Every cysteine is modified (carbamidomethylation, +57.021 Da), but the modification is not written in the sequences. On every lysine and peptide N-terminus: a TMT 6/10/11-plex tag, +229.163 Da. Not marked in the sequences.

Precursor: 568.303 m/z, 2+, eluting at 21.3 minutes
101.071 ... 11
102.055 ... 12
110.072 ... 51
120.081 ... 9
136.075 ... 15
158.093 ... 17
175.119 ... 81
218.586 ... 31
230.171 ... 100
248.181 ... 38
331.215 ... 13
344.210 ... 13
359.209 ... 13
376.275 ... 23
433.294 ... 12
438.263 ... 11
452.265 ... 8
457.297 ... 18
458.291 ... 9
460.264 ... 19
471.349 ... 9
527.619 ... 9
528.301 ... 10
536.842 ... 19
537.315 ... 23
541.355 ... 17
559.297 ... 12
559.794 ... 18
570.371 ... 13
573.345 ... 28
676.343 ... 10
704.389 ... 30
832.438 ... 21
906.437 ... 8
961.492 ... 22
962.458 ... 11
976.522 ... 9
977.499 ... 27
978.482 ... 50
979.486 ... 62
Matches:
  TELMQER, 0.99
Modifications: only the fixed ones | Molecular formula: C44[13C]4H83N12[15N]O16S | Calculated mass: 1134.5906 Da | Matched intensity: 43% | Cleavages seen: 6 of 6 | Protein match: Cingulin (Cgn, A0ABK0LBY8) | Location: 1014-1020 | Measured neutral mass: 1134.591 Da | Order not fixed by the main ion series: none
Fragment ions: 175.119 y1 | 676.343 y5 | 331.215 b1 | 460.264 b2 | 573.345 b3 | 704.389 b4 | 832.438 b5 | 961.492 b6 | 158.093 y1-NH3 | 559.297 prec-H2O++ | 559.794 prec-NH3++ | 101.071 imm Q | 102.055 imm E | 230.171 intact tag

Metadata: Sample: Rattus norvegicus. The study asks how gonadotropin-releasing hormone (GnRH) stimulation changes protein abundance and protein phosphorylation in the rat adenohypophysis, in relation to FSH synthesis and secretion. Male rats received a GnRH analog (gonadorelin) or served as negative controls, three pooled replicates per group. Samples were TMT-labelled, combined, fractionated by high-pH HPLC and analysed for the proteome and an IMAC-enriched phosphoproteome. Experimental condition: material: adenohypophysis; multiplexed conditions: negative control and GnRH (gonadorelin) treated. The peptides come from proteins digested with trypsin. Spectra were acquired by HCD fragmentation; the instrument was Q Exactive HF.